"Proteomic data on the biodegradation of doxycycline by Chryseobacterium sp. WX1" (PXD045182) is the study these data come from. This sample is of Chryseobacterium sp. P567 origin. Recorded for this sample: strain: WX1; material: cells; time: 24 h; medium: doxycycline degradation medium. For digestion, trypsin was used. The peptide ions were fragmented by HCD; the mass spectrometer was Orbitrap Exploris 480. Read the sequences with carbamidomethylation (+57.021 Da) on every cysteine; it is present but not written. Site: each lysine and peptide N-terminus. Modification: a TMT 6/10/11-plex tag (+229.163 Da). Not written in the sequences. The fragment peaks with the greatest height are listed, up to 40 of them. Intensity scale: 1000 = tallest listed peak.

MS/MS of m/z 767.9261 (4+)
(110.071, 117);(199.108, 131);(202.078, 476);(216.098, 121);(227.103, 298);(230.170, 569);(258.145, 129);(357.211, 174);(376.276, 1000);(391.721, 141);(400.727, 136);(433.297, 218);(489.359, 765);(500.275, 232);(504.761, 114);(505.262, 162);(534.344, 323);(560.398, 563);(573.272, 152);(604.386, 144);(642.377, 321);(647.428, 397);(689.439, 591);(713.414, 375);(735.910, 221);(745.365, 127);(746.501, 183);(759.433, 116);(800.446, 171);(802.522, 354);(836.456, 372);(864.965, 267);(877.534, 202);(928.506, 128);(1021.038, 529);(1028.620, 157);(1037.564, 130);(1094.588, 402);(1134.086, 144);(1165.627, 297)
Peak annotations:
m/z 376.28: y1+
m/z 489.36: y2+
m/z 689.44: y4+
m/z 230.17: whole tag
m/z 560.40: y3+
m/z 1021.04: b18++
m/z 713.41: b7+
m/z 836.46: b14++
m/z 802.52: y5+
m/z 642.38: b6+
m/z 227.10: int. PE
m/z 864.97: b15++
m/z 800.45: b8+
m/z 1028.62: y7+
m/z 1134.09: b20++
m/z 199.11: int. PT
m/z 928.51: b9+
m/z 216.10: int. SQ
Suggested sequence: IAGGGGASQAEADKGPTNPEIEALK
ID confidence: 99%
Molecular formula: C124[13C]12H225N32[15N]3O44
Calculated mass: 3067.6758 Da
Mass error: -0.2 ppm
Matched intensity: 60%
Bonds covered: 12 of 24
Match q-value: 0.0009
Protein match: Tetratricopeptide repeat protein (EU348_01945, A0A411DI06)
Location: 395-419
Neutral mass: 3067.675 Da
Order taken from the database: I1-G6, A10-K14, P16-N18, P19-E20